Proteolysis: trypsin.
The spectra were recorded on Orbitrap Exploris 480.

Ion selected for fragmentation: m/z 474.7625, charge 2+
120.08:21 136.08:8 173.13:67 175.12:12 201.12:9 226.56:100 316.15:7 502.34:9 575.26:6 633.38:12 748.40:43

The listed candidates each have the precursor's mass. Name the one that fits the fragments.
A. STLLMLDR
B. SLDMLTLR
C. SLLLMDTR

B, sequence SLDMLTLR. b and y ions matched to peaks: 1 for A, 6 for B and 3 for C.

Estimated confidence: high
What each peak is:
173.13 a2
175.12 y1
201.12 b2
316.15 b3
502.34 y4
633.38 y5
748.40 y6